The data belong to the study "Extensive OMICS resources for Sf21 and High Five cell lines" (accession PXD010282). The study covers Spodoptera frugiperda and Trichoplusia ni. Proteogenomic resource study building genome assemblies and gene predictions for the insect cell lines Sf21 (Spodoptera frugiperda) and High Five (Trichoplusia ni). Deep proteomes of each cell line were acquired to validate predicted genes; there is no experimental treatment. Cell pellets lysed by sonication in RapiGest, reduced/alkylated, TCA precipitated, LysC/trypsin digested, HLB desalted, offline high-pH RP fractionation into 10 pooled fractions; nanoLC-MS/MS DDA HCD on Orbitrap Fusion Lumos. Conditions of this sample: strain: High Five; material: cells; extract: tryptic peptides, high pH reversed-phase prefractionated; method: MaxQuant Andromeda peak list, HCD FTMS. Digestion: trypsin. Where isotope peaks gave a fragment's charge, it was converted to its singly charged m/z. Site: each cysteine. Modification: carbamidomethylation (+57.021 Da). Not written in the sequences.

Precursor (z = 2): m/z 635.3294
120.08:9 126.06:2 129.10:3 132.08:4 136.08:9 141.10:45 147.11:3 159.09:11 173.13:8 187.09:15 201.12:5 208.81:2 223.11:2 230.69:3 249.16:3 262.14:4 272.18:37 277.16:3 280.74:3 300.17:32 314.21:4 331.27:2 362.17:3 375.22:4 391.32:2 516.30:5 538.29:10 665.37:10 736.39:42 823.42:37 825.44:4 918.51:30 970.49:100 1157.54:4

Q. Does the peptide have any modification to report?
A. Negative.

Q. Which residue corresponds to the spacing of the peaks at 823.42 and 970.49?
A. The interval measures 147.07 and matches phenylalanine (F), residue mass 147.07.

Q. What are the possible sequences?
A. LWFSPTYLDK
Confidence in the match: 0.99

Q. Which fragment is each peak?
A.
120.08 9 imm(F)
126.06 2 n/a
129.10 3 y1-H2O
132.08 4 n/a
136.08 9 imm(Y)
141.10 45 n/a
147.11 3 y1
159.09 11 imm(W)
173.13 8 n/a
187.09 15 n/a
201.12 5 n/a
208.81 2 n/a
223.11 2 n/a
230.69 3 n/a
249.16 3 internal YL-CO
262.14 4 y2
272.18 37 a2
277.16 3 internal YL
280.74 3 n/a
300.17 32 b2
314.21 4 n/a
331.27 2 n/a
362.17 3 internal PTY
375.22 4 y3
391.32 2 n/a
516.30 5 n/a
538.29 10 y4
665.37 10 n/a
736.39 42 y6
823.42 37 y7
825.44 4 n/a
918.51 30 n/a
970.49 100 y8
1157.54 4 n/a

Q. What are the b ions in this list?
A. b2.